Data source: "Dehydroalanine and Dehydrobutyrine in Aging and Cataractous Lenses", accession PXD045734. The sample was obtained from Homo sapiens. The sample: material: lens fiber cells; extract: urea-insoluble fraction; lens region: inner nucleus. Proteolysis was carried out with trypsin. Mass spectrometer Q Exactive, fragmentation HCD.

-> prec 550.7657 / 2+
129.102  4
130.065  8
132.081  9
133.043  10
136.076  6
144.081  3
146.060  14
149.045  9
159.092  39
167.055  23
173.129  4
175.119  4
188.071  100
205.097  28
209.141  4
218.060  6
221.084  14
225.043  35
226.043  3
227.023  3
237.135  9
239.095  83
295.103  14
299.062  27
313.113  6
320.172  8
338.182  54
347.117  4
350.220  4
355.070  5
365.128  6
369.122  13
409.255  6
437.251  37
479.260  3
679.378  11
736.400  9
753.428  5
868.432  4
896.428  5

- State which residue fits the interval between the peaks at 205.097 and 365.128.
  The spacing of 160.031 matches cysteine (C) with carbamidomethylation, whose residue mass is 160.031.

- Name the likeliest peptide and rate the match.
  SLHVLEGC(cam)W - very high

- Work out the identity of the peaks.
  [(338.182, "b3"), (159.092, "imm. W"), (437.251, "b4"), (205.097, "y1"), (679.378, "b6"), (133.043, "imm. C(cam)"), (736.400, "b7"), (320.172, "b3-H2O"), (365.128, "y2"), (409.255, "a4"), (896.428, "b8"), (350.220, "internal LHV"), (347.117, "y2-H2O"), (173.129, "a2"), (868.432, "a8"), (479.260, "internal HVLE")]

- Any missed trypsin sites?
  No missed sites.

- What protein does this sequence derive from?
  Gamma-crystallin A (CRYGA, P11844), residues 123 to 131 (not unique: other genes encoding it, 1).

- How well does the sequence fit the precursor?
  From the calculated m/z, 550.7633, an error of +4.3 ppm follows.

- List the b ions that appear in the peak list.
  b3, b4, b6, b7 and b8.